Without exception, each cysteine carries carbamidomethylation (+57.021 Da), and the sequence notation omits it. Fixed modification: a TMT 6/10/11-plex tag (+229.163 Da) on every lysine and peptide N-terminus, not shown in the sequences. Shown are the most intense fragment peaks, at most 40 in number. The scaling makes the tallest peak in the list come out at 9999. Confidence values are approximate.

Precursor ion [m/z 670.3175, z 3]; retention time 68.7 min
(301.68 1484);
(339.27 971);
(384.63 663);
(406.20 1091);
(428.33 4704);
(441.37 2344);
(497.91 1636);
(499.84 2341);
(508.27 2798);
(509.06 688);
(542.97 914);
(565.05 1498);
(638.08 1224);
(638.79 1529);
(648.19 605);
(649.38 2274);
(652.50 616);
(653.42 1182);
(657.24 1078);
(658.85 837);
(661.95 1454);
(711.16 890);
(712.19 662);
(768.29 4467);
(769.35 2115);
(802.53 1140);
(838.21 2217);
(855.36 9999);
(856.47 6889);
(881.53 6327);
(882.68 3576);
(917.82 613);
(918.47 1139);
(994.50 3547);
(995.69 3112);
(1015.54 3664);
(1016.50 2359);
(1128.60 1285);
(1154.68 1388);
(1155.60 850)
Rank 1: GYTCGLLCPTNHACR (confidence 0.99)
Monoisotopic mass: 2007.9280 Da | Error: +1.3 ppm | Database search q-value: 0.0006 | Species: Paratrimastix pyriformis | Specificity: one end was not made by the enzyme | Order taken from the database: G1-C4, P9-T10, N11-H12
Fragment ions: y(3) at 406.20; y(5) at 657.24; y(7) at 855.36; y(7)²⁺ at 428.33; y(8) at 1015.54; y(8)²⁺ at 508.27; y(8)³⁺ at 339.27; y(9) at 1128.60; y(9)²⁺ at 565.05; b(4) at 711.16; b(5) at 768.29; b(5)²⁺ at 384.63; b(6) at 881.53; b(6)²⁺ at 441.37; b(7) at 994.50; b(7)²⁺ at 497.91; b(8) at 1154.68; b(12)²⁺ at 802.53; b(13)²⁺ at 838.21; b(14)²⁺ at 917.82; b(5) M+1 at 769.35; y(7) M+1 at 856.47; b(6) M+1 at 882.68; y(8) M+1 at 1016.50; b(8) M+1 at 1155.60

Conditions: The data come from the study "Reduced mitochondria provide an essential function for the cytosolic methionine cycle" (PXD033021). The sample was sourced from Paratrimastix pyriformis. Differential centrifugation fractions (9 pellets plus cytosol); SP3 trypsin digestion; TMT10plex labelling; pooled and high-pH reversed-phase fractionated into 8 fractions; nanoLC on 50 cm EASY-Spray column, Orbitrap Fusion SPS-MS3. Experimental condition: material: cells; tmt channels: differential centrifugation subcellular fractions (LOPIT). Enzyme: trypsin. Spectra were acquired by CID fragmentation; the instrument was Orbitrap Fusion. Fragment tolerance: 0.5 m/z.